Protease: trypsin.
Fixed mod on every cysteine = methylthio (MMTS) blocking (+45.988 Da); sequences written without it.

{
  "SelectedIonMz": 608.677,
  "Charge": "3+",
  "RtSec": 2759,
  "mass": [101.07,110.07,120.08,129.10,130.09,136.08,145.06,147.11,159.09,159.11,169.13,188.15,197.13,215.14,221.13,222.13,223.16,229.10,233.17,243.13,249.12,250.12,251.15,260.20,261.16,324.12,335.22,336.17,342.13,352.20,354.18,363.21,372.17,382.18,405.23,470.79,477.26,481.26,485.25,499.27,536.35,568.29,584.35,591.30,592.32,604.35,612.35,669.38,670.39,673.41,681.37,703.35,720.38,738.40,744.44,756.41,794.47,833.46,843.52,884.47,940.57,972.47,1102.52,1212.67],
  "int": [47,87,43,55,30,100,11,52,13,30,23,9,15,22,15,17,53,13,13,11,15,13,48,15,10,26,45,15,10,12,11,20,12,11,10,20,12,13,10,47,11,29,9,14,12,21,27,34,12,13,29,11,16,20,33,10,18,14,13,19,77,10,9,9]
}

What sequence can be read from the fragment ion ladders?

The precursor has m/z 608.677 and charge 3+, which gives a neutral mass of 1823.009 Da.

Series: y; read from: C-terminus; start: water plus a proton (19.018):
y1 147.11: +128.09 = K
y2 260.20: +113.09 = L/I
y4 536.35: +276.15 = a gap that could be L/I + Y
y5 673.41: +137.06 = H
y6 744.44: +71.03 = A
y7 843.52: +99.08 = V
y8 940.57: +97.05 = P
y? 1212.67: +272.10 = an unread stretch
The whole peptide (MH+) lies 611.35 above the last y ion, matching an unread stretch

In the b series, reading runs from the N-terminus and begins at a proton (1.007):
b2 251.15: +250.14 = a gap that could be H + L/I
b3 352.20: +101.05 = T
b4 499.27: +147.07 = F
b5 612.35: +113.08 = L/I
b6 669.38: +57.03 = G
b7 756.41: +87.03 = S
b8 884.47: +128.06 = Q

Result: (250.14 Da)TFLGSQPVAH(276.15 Da)LK, incomplete where a mass is shown. I and L are not distinguished.

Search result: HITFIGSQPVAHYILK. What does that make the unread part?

Gap 250.14 -> HI (250.143)
Gap 276.15 -> YI (276.147)
Its calculated mass is 1823.009 Da, and the precursor gives 1823.009.

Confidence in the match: 99%
Peak identities: 136.08: Imm-Y, 110.07: Imm-H, 940.57: y8, 129.10: y1-H2O, 223.16: a2, 147.11: y1, 251.15: b2, 101.07: Imm-Q, 499.27: b4, 120.08: Imm-F, 669.38: b6, 744.44: y6, 130.09: y1-NH3, 568.29: int(PVAHY), 681.37: int(PVAHYI), 612.35: b5, 169.13: int(PV-CO), 215.14: int(IT), 738.40: b7-H2O, 470.79: y8^2, 884.47: b8, 260.20: y2, 221.13: int(TF-CO), 249.12: int(TF), 197.13: int(PV), 673.41: y5, 843.52: y7, 233.17: int(FI-CO), 481.26: b4-H2O, 372.17: int(AHY), 352.20: b3, 536.35: y4, 145.06: int(GS), 756.41: b7, 405.23: int(PVAH), 485.25: int(AHYI), 261.16: int(FI), 1212.67: y11